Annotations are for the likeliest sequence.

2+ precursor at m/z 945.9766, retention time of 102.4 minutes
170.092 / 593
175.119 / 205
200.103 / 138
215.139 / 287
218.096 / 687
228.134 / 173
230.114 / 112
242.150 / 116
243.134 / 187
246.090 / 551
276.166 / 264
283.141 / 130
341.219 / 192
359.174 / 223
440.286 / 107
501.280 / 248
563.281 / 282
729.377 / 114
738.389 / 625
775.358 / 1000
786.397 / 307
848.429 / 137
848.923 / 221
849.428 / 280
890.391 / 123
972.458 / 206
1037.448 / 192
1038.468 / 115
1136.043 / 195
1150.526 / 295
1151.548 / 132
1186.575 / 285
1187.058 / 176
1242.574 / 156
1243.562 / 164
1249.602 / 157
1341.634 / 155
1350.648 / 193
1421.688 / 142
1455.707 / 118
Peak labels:
  175.119 y1+
  215.139 a2+
  243.134 b2+
  276.166 y2+
  341.219 IVQ internal
  563.281 y5+
  775.358 y7+
  890.391 y8+
  1037.448 y9+
  1150.526 y10+
  1249.602 y11+
  1350.648 y12+
  1421.688 y13+
Hits:
  EIVQATVLFDPDTGETR | high
Mods: none
Formula: C82H131N21O30
Monoisotopic mass: 1889.9371 Da
Explained intensity: 35%
Cleavages seen: 11 of 16
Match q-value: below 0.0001
Organism: Cupriavidus metallidurans
Observed mass: 1889.939 Da
Residues whose order the peaks leave open: E1-I2, V3-Q4, P11-D12, T13-E15

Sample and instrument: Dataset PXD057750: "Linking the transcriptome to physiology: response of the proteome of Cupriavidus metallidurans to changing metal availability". Sample origin: Cupriavidus metallidurans CH34. The proteins were cleaved with trypsin. Instrument used: Orbitrap Exploris 480. Fragmentation used: HCD.